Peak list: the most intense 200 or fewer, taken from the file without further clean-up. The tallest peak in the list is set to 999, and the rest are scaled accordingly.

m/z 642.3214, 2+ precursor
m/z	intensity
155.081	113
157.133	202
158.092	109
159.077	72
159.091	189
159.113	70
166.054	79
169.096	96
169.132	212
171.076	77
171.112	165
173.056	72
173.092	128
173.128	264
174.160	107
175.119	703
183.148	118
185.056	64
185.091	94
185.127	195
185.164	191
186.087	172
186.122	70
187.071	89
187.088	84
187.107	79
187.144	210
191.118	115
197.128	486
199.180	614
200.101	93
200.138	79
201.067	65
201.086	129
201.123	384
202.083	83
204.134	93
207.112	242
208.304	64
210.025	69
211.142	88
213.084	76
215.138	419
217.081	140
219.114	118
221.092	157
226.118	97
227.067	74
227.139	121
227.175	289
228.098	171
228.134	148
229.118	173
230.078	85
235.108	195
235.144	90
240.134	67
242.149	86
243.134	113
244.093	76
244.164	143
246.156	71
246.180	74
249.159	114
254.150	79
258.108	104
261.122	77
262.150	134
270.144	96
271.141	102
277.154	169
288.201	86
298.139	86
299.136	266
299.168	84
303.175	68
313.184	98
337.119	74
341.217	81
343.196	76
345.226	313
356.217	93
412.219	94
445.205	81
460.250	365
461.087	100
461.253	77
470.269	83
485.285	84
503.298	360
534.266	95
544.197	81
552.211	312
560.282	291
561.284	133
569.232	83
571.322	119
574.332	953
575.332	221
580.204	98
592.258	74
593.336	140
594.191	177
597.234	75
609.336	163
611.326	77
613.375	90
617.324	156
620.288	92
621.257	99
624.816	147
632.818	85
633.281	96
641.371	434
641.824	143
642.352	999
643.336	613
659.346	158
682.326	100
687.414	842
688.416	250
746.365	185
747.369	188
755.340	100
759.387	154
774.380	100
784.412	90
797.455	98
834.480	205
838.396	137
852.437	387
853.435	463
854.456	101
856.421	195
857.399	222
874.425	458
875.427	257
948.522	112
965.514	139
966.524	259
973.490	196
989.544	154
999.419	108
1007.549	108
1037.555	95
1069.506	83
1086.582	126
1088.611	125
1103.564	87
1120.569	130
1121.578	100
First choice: YGDNFIASIQR [very strong, 99%]
Monoisotopic mass: 1282.6306 Da
Intensity explained: 18%
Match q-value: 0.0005
Precursor neutral mass: 1282.628 Da
Order not fixed by the main ion series: S8-I9
Fragment matches: y1-NH3+ 158.092, y1+ 175.119, b2+ 221.092, y2+ 303.175, y4-H2O+ 485.285, y4+ 503.298, a5+ 569.232, y5+ 574.332, y5+ iso1 575.332, b5-NH3+ 580.204, b5+ 597.234, y6+ 687.414, y6+ iso1 688.416, y7+ 834.480, y8+ 948.522, y10-NH3+ 1103.564, y10+ 1120.569, y10+ iso1 1121.578
Likely co-fragmented peptide: LLEYGNM[+15.9949]LVQEQENVK [z=3] - b2+ 227.175, y2+ 246.180, b3+ 356.217, y5+ 617.324, y6+ 746.365, y7+ 874.425, y8+ 973.490, y9+ 1086.582

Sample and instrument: The sample analysed here came from Nicotiana benthamiana. Digestion: trypsin. Acquisition details: instrument Q Exactive, fragmentation HCD.